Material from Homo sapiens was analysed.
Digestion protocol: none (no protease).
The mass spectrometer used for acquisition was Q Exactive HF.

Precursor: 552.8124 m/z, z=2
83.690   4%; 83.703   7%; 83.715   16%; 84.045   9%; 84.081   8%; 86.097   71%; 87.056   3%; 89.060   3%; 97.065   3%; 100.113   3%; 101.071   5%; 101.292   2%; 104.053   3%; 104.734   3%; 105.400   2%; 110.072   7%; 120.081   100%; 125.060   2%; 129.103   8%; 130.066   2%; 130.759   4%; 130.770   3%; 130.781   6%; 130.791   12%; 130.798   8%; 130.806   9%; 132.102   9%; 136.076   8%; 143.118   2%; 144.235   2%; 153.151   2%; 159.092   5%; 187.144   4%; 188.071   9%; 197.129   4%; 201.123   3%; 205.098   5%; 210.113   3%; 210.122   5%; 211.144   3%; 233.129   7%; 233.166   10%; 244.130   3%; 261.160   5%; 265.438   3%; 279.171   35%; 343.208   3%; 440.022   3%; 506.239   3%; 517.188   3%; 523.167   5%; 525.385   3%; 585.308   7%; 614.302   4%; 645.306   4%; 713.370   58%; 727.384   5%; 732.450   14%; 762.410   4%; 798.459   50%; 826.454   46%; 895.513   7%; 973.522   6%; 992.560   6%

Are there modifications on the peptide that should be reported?
The answer is no.

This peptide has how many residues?
Length: 9 residues.

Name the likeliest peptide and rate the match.
VSRNQQIFL
Match probability: 98%
Also possible: none close

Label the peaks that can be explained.
imm(Q-NH3) = 84.045, imm(L/I) = 86.097, imm(N) = 87.056, imm(Q) = 101.071, imm(F) = 120.081, y(1) = 132.102, y(2)-H2O = 261.160, y(2) = 279.171, b(3) = 343.208, b(5) = 585.308, b(6) = 713.370, y(6) = 762.410, a(7) = 798.459, b(7) = 826.454, b(8) = 973.522

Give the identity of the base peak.
m/z 120.081 is due to imm(F), that is, the immonium ion of phenylalanine.